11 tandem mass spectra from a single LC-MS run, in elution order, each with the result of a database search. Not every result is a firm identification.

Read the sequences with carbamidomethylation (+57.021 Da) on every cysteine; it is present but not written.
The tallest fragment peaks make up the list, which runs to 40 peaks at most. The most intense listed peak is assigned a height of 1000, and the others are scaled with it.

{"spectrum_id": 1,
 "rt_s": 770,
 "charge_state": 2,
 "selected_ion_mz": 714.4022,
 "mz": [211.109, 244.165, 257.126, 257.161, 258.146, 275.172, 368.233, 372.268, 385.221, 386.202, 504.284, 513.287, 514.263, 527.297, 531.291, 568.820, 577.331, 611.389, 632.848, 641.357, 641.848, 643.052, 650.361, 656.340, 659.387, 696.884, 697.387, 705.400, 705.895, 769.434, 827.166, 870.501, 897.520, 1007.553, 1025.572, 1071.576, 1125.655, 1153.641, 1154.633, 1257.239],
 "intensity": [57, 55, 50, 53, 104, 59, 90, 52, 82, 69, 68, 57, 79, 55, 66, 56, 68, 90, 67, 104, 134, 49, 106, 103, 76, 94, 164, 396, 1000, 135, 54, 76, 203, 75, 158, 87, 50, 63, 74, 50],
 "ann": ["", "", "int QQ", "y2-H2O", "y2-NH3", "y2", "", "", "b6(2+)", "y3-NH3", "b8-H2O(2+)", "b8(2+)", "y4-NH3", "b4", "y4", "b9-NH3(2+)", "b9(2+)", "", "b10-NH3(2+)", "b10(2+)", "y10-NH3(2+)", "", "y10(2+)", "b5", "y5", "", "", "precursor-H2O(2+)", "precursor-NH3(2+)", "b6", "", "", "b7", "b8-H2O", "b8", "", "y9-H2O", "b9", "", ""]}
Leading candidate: QRLEELKQQQK
Certainty: secure
Also possible: n/a
Precursor error: +0.4 ppm
Organism: Homo sapiens

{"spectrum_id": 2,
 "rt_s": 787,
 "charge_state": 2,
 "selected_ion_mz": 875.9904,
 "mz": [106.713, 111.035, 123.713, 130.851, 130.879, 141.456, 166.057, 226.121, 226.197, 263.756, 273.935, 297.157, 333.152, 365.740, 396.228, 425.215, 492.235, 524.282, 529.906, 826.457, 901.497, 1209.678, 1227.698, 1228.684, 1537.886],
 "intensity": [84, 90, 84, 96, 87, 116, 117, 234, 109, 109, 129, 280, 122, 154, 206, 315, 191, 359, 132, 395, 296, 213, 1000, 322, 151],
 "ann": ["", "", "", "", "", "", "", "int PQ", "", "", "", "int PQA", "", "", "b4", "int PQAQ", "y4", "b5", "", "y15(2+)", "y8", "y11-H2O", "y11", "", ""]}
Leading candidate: VPQAQPTKPALKSEEK
Certainty: probable
Also possible: n/a
Precursor error: +2.1 ppm
Organism: Homo sapiens

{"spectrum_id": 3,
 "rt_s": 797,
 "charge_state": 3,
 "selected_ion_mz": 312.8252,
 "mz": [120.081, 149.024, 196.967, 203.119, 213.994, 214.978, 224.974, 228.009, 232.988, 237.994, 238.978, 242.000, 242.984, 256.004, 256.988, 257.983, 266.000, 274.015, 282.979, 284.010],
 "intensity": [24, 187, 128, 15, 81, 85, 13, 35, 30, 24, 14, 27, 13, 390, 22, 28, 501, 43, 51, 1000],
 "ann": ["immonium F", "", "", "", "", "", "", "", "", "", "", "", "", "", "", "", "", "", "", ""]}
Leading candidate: TFMTHATK
Certainty: uncertain
Also possible: n/a

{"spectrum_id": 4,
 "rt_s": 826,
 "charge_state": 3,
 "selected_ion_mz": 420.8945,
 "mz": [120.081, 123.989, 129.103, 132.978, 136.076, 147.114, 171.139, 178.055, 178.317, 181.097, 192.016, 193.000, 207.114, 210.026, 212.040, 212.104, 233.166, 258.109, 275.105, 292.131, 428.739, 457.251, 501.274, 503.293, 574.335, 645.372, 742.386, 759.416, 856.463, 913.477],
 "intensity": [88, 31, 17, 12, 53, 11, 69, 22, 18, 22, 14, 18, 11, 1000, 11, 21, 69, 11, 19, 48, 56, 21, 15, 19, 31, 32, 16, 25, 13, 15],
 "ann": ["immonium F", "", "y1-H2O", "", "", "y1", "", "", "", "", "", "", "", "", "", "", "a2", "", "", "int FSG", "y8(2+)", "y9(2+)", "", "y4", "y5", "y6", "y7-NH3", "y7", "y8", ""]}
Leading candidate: LFSGPNAANNKK
Certainty: secure
Also possible: n/a
Precursor error: -0.4 ppm
Organism: Homo sapiens

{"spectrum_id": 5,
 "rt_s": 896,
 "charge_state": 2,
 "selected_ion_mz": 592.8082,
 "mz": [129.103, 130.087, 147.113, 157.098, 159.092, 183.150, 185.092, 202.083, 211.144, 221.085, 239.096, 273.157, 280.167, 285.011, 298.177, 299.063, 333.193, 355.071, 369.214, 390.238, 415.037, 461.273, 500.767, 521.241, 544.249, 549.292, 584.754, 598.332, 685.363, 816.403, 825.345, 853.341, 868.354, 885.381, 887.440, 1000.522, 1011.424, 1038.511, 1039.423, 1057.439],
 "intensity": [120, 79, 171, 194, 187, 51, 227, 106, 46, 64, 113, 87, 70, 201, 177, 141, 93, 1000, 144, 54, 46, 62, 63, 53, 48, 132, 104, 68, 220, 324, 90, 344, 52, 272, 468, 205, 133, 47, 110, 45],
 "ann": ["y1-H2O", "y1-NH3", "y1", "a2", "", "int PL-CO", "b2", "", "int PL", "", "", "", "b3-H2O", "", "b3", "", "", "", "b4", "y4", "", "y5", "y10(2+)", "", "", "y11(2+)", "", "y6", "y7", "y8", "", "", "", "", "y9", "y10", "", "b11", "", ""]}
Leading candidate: SPLAMSHASGVK
Certainty: secure
Also possible: n/a
Precursor error: -0.1 ppm
Organism: Homo sapiens

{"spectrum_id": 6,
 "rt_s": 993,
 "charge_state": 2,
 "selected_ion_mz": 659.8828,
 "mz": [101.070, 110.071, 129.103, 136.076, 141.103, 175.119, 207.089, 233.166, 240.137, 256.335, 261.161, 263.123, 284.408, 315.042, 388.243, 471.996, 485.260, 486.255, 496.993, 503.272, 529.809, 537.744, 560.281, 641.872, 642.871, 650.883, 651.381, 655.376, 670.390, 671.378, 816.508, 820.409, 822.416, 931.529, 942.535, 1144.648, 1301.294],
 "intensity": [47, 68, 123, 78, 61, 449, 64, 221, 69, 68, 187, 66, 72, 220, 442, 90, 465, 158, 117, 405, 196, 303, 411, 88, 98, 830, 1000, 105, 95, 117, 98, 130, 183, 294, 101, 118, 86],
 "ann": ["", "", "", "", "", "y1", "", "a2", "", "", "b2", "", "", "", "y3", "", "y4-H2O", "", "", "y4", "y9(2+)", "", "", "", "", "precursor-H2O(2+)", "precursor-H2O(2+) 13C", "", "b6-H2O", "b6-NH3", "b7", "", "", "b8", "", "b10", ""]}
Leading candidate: FIVNTLKDGRR
Certainty: probable
Also possible: n/a
Precursor error: -0.5 ppm
Organism: Homo sapiens

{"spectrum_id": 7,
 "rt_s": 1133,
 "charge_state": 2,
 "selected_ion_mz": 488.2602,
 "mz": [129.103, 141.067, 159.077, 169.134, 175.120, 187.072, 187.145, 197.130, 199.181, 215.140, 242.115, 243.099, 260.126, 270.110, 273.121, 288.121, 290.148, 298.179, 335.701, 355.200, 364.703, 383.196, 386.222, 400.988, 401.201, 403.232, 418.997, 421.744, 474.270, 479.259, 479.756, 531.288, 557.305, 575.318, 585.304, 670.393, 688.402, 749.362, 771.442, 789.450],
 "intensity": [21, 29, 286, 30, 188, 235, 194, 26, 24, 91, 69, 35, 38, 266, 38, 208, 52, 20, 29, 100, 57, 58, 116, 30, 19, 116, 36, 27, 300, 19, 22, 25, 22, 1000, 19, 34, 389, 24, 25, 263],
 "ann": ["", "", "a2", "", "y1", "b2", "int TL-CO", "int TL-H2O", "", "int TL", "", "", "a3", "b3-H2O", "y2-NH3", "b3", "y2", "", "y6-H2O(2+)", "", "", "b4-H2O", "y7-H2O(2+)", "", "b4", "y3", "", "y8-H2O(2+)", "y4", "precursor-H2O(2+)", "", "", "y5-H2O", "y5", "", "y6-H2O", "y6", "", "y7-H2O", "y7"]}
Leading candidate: DATLTALDR
Certainty: secure
Also possible: n/a
Precursor error: +2.6 ppm
Organism: Homo sapiens

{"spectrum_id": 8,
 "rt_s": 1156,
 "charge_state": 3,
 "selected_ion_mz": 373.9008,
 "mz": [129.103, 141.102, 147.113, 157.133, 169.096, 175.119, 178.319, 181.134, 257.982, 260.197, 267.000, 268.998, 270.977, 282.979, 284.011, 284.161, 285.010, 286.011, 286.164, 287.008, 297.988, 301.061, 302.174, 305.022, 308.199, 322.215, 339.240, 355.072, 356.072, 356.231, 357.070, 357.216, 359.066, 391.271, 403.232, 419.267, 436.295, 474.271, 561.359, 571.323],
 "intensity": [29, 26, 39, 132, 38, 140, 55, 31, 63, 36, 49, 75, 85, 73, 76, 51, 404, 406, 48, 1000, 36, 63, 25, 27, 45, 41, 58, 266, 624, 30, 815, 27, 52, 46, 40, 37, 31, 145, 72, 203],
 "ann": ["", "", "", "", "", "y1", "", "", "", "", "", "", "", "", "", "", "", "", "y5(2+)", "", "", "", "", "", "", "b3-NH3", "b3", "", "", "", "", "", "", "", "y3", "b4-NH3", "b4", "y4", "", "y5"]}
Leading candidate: KLPPLPAVER
Certainty: probable
Also possible: n/a
Precursor error: -0.5 ppm
Organism: Homo sapiens

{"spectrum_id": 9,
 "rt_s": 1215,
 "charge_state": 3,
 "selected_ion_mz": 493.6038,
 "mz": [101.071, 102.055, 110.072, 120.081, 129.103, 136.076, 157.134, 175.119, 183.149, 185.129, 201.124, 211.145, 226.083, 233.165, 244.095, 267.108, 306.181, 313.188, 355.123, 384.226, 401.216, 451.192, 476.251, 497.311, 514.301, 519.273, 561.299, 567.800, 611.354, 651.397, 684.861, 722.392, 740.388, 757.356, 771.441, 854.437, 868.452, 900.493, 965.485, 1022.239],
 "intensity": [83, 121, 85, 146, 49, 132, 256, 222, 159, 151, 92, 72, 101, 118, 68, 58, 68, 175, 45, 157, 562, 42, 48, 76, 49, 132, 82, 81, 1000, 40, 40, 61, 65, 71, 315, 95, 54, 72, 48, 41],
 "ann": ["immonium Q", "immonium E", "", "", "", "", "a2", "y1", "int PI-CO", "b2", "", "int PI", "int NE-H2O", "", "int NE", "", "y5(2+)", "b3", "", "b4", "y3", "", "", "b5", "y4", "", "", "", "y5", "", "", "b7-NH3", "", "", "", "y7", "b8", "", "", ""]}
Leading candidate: ALQALQNEPIPER
Certainty: secure
Also possible: n/a
Precursor error: +0.5 ppm
Organism: Homo sapiens

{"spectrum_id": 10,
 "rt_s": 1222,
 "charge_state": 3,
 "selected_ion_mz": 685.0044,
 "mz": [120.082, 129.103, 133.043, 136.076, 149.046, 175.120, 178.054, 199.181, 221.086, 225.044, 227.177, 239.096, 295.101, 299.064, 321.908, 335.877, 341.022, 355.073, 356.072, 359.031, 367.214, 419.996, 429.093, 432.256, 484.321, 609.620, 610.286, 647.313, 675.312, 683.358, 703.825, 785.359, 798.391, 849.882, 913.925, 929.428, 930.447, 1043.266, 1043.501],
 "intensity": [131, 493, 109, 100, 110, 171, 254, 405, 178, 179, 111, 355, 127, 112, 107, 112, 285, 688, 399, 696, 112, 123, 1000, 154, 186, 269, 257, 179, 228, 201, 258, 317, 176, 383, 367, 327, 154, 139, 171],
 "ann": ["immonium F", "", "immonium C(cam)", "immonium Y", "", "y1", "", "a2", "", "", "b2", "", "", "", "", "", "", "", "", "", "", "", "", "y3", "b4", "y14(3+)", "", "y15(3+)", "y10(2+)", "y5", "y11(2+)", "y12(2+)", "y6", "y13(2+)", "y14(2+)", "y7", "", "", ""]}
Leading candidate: LLKEYGFCIMDNHKER
Certainty: secure
Also possible: n/a
Precursor error: -0.4 ppm
Organism: Homo sapiens

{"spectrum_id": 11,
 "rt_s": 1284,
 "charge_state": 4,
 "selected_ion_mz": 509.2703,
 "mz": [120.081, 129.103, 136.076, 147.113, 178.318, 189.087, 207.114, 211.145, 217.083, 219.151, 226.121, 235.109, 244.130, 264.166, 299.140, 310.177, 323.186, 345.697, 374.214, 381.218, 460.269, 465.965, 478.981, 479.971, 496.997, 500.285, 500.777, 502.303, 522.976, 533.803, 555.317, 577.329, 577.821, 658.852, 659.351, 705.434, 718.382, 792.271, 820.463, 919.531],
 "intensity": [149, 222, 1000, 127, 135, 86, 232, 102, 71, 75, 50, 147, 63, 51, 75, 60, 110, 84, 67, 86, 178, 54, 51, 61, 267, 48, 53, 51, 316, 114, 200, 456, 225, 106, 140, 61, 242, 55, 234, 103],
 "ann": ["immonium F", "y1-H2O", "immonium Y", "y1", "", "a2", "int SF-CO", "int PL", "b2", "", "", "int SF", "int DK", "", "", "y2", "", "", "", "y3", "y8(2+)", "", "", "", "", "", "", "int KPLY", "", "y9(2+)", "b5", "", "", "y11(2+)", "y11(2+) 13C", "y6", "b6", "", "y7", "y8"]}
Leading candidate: SEKPLYYSFVDKPVAYK
Certainty: secure
Also possible: n/a
Precursor error: +0.5 ppm
Organism: Homo sapiens

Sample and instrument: The sample was taken from Homo sapiens. Recorded for this sample: strain: HepG2; material: cell lysate; extract: biotinylated RNA probe streptavidin pull-down; fraction: gel band 04. The proteins were cleaved with trypsin. What were the spectra measured on? Orbitrap Fusion Lumos.